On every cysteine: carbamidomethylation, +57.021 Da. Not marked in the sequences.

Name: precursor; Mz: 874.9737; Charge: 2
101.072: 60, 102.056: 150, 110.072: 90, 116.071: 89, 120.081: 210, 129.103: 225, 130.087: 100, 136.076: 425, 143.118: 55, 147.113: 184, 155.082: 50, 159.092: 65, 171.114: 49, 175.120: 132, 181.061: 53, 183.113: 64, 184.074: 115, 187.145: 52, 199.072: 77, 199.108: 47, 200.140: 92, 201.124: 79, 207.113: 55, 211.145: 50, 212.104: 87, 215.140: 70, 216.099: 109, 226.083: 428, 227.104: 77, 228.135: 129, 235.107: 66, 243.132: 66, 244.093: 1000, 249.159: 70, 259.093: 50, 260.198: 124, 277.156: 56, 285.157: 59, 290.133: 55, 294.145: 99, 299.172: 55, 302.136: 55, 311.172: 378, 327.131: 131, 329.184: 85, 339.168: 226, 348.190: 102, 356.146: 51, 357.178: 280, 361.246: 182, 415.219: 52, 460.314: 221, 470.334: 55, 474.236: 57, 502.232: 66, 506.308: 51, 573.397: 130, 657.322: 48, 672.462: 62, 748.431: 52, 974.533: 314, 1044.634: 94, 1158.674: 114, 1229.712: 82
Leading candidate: ENIYANGLSDVIVTLK (secure)
Modified residues: none
Calculated mass: 1747.9356 Da
Precursor error: -1.6 ppm
Matched intensity: 67%
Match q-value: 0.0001
Source protein: type I protein arginine methyltransferase (prm-3, Q1K5I1)
Species: Neurospora crassa
Precursor neutral mass: 1747.933 Da
Residues whose order the peaks leave open: E1-N2, G7-D10
Identified fragments:
101.072: 60 "none", 102.056: 150 "a1", 110.072: 90 "none", 116.071: 89 "none", 120.081: 210 "none", 129.103: 225 "y1-H2O", 130.087: 100 "y1-NH3", 136.076: 425 "immonium Y", 143.118: 55 "int(GL-CO)", 147.113: 184 "y1", 155.082: 50 "none", 159.092: 65 "none", 171.114: 49 "int(GL)", 175.120: 132 "none", 181.061: 53 "none", 183.113: 64 "int(LS-H2O)", 184.074: 115 "none", 187.145: 52 "int(TL-CO)", 199.072: 77 "none", 199.108: 47 "none", 200.140: 92 "int(NI-CO)", 201.124: 79 "int(LS)", 207.113: 55 "int(YA-CO)", 211.145: 50 "none", 212.104: 87 "none", 215.140: 70 "int(TL)", 216.099: 109 "a2", 226.083: 428 "b2-H2O", 227.104: 77 "none", 228.135: 129 "int(NI)", 235.107: 66 "int(YA)", 243.132: 66 "none", 244.093: 1000 "b2", 249.159: 70 "int(IY-CO)", 259.093: 50 "none", 260.198: 124 "y2", 277.156: 56 "int(IY)", 285.157: 59 "int(NGL)", 290.133: 55 "none", 294.145: 99 "none", 299.172: 55 "none", 302.136: 55 "int(SDV)", 311.172: 378 "none", 327.131: 131 "none", 329.184: 85 "a3", 339.168: 226 "b3-H2O", 348.190: 102 "int(IYA)", 356.146: 51 "none", 357.178: 280 "b3", 361.246: 182 "y3", 415.219: 52 "int(LSDV)", 460.314: 221 "y4", 470.334: 55 "none", 474.236: 57 "none", 502.232: 66 "b4-H2O", 506.308: 51 "none", 573.397: 130 "y5", 657.322: 48 "none", 672.462: 62 "y6", 748.431: 52 "none", 974.533: 314 "none", 1044.634: 94 "y10", 1158.674: 114 "y11", 1229.712: 82 "y12"

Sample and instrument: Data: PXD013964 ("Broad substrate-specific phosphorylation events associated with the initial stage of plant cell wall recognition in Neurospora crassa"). The sample was taken from Neurospora crassa. Protease: trypsin. Instrument | Q Exactive.